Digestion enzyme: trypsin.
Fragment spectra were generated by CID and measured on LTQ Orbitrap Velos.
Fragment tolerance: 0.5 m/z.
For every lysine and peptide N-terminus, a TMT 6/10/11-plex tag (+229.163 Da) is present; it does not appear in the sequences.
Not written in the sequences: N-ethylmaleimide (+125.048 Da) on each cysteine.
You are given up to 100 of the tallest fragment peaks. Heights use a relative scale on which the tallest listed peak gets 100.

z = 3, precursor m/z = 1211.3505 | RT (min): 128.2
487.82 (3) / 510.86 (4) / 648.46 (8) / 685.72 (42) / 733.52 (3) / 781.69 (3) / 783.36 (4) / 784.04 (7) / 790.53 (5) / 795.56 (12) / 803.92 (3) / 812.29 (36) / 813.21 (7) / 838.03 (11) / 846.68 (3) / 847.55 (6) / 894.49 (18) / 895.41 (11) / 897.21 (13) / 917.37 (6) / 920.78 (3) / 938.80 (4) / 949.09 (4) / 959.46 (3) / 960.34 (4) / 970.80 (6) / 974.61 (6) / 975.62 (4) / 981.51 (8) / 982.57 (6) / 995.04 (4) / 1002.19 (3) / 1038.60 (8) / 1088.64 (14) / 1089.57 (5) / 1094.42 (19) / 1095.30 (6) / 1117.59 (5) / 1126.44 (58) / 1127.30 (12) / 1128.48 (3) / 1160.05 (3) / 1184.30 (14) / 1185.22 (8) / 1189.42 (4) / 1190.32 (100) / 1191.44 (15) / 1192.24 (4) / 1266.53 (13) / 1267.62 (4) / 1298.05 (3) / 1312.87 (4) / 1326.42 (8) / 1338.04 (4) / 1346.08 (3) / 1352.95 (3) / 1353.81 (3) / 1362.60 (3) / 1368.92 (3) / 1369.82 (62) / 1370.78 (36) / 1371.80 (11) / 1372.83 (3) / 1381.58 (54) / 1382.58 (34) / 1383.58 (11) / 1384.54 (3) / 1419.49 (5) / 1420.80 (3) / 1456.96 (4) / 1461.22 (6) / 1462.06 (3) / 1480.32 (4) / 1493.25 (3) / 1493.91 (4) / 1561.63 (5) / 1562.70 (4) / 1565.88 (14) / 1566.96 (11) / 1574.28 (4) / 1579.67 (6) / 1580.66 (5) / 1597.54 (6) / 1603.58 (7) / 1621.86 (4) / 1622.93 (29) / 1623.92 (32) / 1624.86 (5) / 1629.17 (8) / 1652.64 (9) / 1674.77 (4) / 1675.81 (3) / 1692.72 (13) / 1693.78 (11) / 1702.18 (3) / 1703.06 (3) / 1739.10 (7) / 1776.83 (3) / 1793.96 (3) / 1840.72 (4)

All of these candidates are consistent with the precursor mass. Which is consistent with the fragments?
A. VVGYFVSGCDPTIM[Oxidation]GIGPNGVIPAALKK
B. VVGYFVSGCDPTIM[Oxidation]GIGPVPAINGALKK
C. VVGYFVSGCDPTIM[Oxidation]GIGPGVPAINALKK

B fits best. For the b and y ions, the match counts are 27 for A, 31 for B and 28 for C.

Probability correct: 0.99
Ions assigned:
- 733.52: y2+
- 974.61: y5+
- 1088.64: y6+
- 1369.82: y9+
- 1565.88: y11+
- 1622.93: y12+
- 812.29: y12++
- 897.21: y14++
- 1126.44: y18++
- 1574.28: y25++
- 1652.64: y27++
- 648.46: b4+
- 795.56: b5+
- 894.49: b6+
- 981.51: b7+
- 1038.60: b8+
- 1266.53: b9+
- 1381.58: b10+
- 1579.67: b12+
- 1692.72: b13+
- 1561.63: b12-H2O+
- 1674.77: b13-H2O+
- 895.41: b6+ isotope
- 975.62: y5+ isotope
- 982.57: b7+ isotope
- 1089.57: y6+ isotope
- 1267.62: b9+ isotope
- 1370.78: y9+ isotope
- 1382.58: b10+ isotope
- 1562.70: b12-H2O+ isotope
- 1566.96: y11+ isotope
- 1580.66: b12+ isotope
- 1623.92: y12+ isotope
- 1675.81: b13-H2O+ isotope
- 1693.78: b13+ isotope